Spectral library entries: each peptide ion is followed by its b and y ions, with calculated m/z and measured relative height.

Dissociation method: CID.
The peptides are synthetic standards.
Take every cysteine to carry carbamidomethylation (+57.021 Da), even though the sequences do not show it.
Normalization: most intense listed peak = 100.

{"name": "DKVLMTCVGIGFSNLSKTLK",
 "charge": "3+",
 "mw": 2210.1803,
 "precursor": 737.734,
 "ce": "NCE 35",
 "data": [[935.00, 100, "y(17)++"], [984.54, 79, "y(18)++"], [878.46, 43, "y(16)++"], [812.94, 23, "y(15)++"], [1094.62, 10, "y(10)"], [343.20, 7, "b(3)"], [762.42, 6, "y(14)++"], [925.98, 6, "b(17)++"], [456.28, 5, "b(4)"], [587.32, 5, "b(5)"], [890.53, 5, "y(8)"], [244.13, 4, "b(2)"], [547.81, 4, "y(10)++"], [632.87, 4, "y(12)++"], [976.50, 4, "b(18)++"], [1033.04, 4, "b(19)++"], [576.37, 3, "y(5)"], [682.40, 3, "y(13)++"], [689.46, 3, "y(6)"], [803.50, 3, "y(7)"], [1004.49, 3, "b(9)"], [1037.60, 3, "y(9)"], [1264.73, 3, "y(12)"], [361.24, 2, "y(3)"], [519.30, 2, "y(9)++"], [688.37, 2, "b(6)"], [848.40, 2, "b(7)"], [947.47, 2, "b(8)"], [1117.57, 2, "b(10)"], [445.77, 1, "y(8)++"], [604.36, 1, "y(11)++"], [704.85, 1, "b(13)++"], [1174.60, 1, "b(11)"]]}

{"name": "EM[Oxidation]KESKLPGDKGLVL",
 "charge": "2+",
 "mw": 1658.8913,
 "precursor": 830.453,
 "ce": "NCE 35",
 "data": [[798.47, 100, "y(8)"], [764.91, 38, "b(14)++"], [765.93, 13, "y(14)++"], [715.37, 12, "b(13)++"], [862.43, 12, "b(7)"], [529.37, 10, "y(5)"], [911.56, 7, "y(9)"], [692.41, 6, "y(13)++"], [1131.54, 6, "b(10)"], [749.35, 5, "b(6)"], [1126.68, 5, "y(11)"], [534.22, 2, "b(4)"], [621.25, 2, "b(5)"], [630.32, 2, "b(11)++"], [644.40, 2, "y(6)"], [701.42, 2, "y(7)"], [1039.65, 2, "y(10)"], [1255.73, 2, "y(12)"], [566.27, 1, "b(10)++"], [628.37, 1, "y(12)++"], [959.49, 1, "b(8)"]]}

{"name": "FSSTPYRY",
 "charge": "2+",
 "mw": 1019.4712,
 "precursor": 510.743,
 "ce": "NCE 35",
 "data": [[501.25, 100, "y(3)"], [598.30, 56, "y(4)"], [786.38, 36, "y(6)"], [235.11, 16, "b(2)"], [423.19, 10, "b(4)"], [299.65, 9, "y(4)++"], [699.35, 9, "y(5)"], [182.08, 6, "y(1)"], [420.21, 6, "b(7)++"], [839.40, 6, "b(7)"], [873.41, 4, "y(7)"], [338.18, 3, "y(2)"], [393.69, 1, "y(6)++"]]}

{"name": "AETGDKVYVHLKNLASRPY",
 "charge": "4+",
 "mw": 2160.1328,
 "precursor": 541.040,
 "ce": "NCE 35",
 "data": [[654.36, 100, "y(17)+++"], [522.27, 11, "y(4)"], [620.68, 10, "y(16)+++"], [593.30, 8, "y(5)"], [523.62, 6, "b(14)+++"], [599.84, 6, "y(10)++"], [649.37, 6, "y(11)++"], [400.23, 5, "y(10)+++"], [671.36, 4, "b(12)++"], [697.37, 4, "y(18)+++"], [706.39, 4, "y(6)"], [201.09, 3, "b(2)"], [563.33, 3, "y(14)+++"], [601.67, 3, "y(15)+++"], [820.43, 3, "y(7)"], [474.18, 2, "b(5)"], [482.24, 2, "b(9)++"], [607.31, 2, "b(11)++"], [701.35, 2, "b(7)"], [730.90, 2, "y(12)++"], [780.44, 2, "y(13)++"], [279.13, 1, "y(2)"], [433.25, 1, "y(11)+++"], [474.77, 1, "y(8)++"], [550.77, 1, "b(10)++"], [864.41, 1, "b(8)"], [963.48, 1, "b(9)"]]}

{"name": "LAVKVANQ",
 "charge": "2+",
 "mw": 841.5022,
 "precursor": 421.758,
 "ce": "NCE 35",
 "data": [[658.39, 100, "y(6)"], [582.40, 48, "b(6)"], [185.13, 45, "b(2)"], [412.29, 44, "b(4)"], [261.12, 37, "y(2)"], [559.32, 29, "y(5)"], [696.44, 25, "b(7)"], [284.20, 11, "b(3)"], [147.08, 8, "y(1)"], [329.70, 8, "y(6)++"], [729.43, 8, "y(7)"], [332.16, 6, "y(3)"], [511.36, 6, "b(5)"], [365.22, 4, "y(7)++"], [431.22, 4, "y(4)"], [348.72, 2, "b(7)++"]]}

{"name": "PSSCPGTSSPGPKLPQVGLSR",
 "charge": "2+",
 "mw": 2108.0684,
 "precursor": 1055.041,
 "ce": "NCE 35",
 "data": [[1248.74, 100, "y(12)"], [756.44, 95, "y(7)"], [839.42, 50, "b(17)++"], [1335.77, 46, "y(13)"], [1353.65, 35, "b(14)"], [1006.52, 32, "y(20)++"], [1677.93, 27, "y(17)"], [963.00, 25, "y(19)++"], [1422.81, 25, "y(14)"], [997.62, 23, "y(9)"], [869.52, 22, "y(8)"], [919.48, 18, "y(18)++"], [1094.67, 17, "y(10)"], [432.26, 15, "y(4)"], [967.99, 15, "b(20)++"], [1240.56, 14, "b(13)"], [958.39, 10, "b(10)"], [1015.41, 10, "b(11)"], [1151.69, 10, "y(11)"], [624.87, 8, "y(12)++"], [762.43, 8, "y(15)++"], [668.39, 6, "y(13)++"], [725.85, 6, "b(15)++"], [924.47, 6, "b(19)++"], [659.38, 5, "y(6)"], [790.94, 5, "y(16)++"], [861.34, 5, "b(9)"], [1523.85, 5, "y(15)"], [1847.93, 5, "b(19)"], [531.32, 4, "y(5)"], [576.35, 4, "y(11)++"], [774.31, 4, "b(8)"], [1578.76, 4, "b(16)"], [586.23, 3, "b(6)"], [687.28, 3, "b(7)"], [867.93, 3, "b(18)++"], [1112.47, 3, "b(12)"], [529.21, 2, "b(5)"], [620.78, 2, "b(13)++"], [677.33, 2, "b(14)++"], [1580.88, 2, "y(16)"], [1934.96, 2, "b(20)"], [1450.70, 1, "b(15)"]]}

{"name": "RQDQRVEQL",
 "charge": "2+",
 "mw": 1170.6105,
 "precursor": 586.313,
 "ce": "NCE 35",
 "data": [[400.19, 100, "b(3)"], [772.43, 91, "y(6)"], [456.74, 28, "b(7)++"], [520.77, 18, "b(8)++"], [342.68, 9, "b(5)++"], [285.17, 5, "b(2)"], [887.46, 5, "y(7)"], [1015.52, 4, "y(8)"], [392.21, 3, "b(6)++"], [260.16, 2, "y(2)"], [528.25, 2, "b(4)"], [644.37, 2, "y(5)"], [684.35, 1, "b(5)"], [912.46, 1, "b(7)"]]}

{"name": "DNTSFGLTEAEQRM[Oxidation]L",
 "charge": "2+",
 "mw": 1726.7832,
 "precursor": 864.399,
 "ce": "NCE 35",
 "data": [[798.85, 100, "b(14)++"], [993.47, 93, "y(8)"], [763.38, 78, "y(6)"], [1163.57, 68, "y(10)"], [749.86, 53, "y(13)++"], [692.34, 49, "y(5)"], [892.42, 47, "y(7)"], [563.30, 42, "y(4)"], [1310.64, 33, "y(11)"], [836.38, 30, "b(8)"], [699.34, 29, "y(12)++"], [806.89, 29, "y(14)++"], [1449.66, 28, "b(13)"], [435.24, 25, "y(3)"], [1165.50, 20, "b(11)"], [725.33, 19, "b(13)++"], [735.33, 18, "b(7)"], [1293.56, 18, "b(12)"], [1106.55, 17, "y(9)"], [1036.46, 15, "b(10)"], [1397.67, 12, "y(12)"], [965.42, 11, "b(9)"], [279.14, 8, "y(2)"], [655.82, 8, "y(11)++"], [565.23, 5, "b(5)"], [622.25, 5, "b(6)"], [331.12, 3, "b(3)"], [418.16, 3, "b(4)"], [1498.72, 3, "y(13)"], [497.24, 1, "y(8)++"], [582.29, 1, "y(10)++"]]}

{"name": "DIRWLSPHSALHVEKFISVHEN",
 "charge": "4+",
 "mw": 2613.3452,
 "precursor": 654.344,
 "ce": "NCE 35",
 "data": [[590.65, 100, "b(15)+++"], [585.26, 96, "y(5)"], [707.37, 70, "b(12)++"], [785.09, 70, "b(20)+++"], [582.30, 63, "b(10)++"], [615.32, 63, "y(16)+++"], [845.42, 63, "y(7)"], [638.84, 59, "b(11)++"], [698.35, 59, "y(6)"], [805.42, 59, "y(14)++"], [547.95, 56, "b(14)+++"], [821.43, 56, "b(14)++"], [546.78, 48, "b(9)++"], [771.41, 44, "b(6)"], [582.97, 41, "y(15)+++"], [601.31, 41, "y(10)++"], [677.37, 33, "b(17)+++"], [828.10, 33, "b(21)+++"], [399.16, 22, "y(3)"], [571.30, 22, "b(4)"], [684.38, 22, "b(5)"], [756.91, 22, "b(13)++"], [796.09, 22, "y(20)+++"], [868.47, 22, "b(7)"], [498.23, 19, "y(4)"], [739.40, 19, "b(19)+++"], [744.05, 19, "y(19)+++"], [761.90, 19, "y(13)++"], [885.48, 19, "b(15)++"], [385.22, 15, "b(3)"], [487.26, 15, "y(8)++"], [503.27, 15, "b(8)++"], [537.28, 15, "y(14)+++"], [726.39, 15, "y(12)++"], [873.95, 15, "y(15)++"], [922.48, 15, "y(16)++"], [973.51, 15, "y(8)"], [434.74, 11, "b(7)++"], [471.92, 11, "b(12)+++"], [504.94, 11, "b(13)+++"], [508.27, 11, "y(13)+++"], [644.33, 11, "y(17)+++"], [669.84, 11, "y(11)++"], [706.38, 11, "b(18)+++"], [229.12, 7, "b(2)"], [262.10, 7, "y(2)"], [342.70, 7, "b(5)++"], [386.21, 7, "b(6)++"], [423.21, 7, "y(7)++"], [426.23, 7, "b(11)+++"], [446.90, 7, "y(11)+++"], [484.59, 7, "y(12)+++"], [551.78, 7, "y(9)++"], [682.03, 7, "y(18)+++"], [1092.56, 7, "b(9)"], [1102.55, 7, "y(9)"], [1276.68, 7, "b(11)"], [349.68, 4, "y(6)++"], [959.01, 4, "b(16)++"], [1005.53, 4, "b(8)"]]}

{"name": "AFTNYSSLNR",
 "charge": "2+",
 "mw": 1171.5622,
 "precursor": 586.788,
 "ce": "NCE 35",
 "data": [[576.31, 100, "y(5)"], [477.74, 72, "y(8)++"], [954.46, 65, "y(8)"], [739.37, 48, "y(6)"], [489.28, 43, "y(4)"], [853.42, 40, "y(7)"], [597.27, 31, "b(5)"], [289.16, 18, "y(2)"], [219.11, 17, "b(2)"], [320.16, 16, "b(3)"], [551.27, 15, "y(9)++"], [402.25, 14, "y(3)"], [684.30, 14, "b(6)"], [434.20, 9, "b(4)"], [884.41, 9, "b(8)"], [998.46, 6, "b(9)"], [175.12, 3, "y(1)"], [771.33, 3, "b(7)"], [427.21, 2, "y(7)++"]]}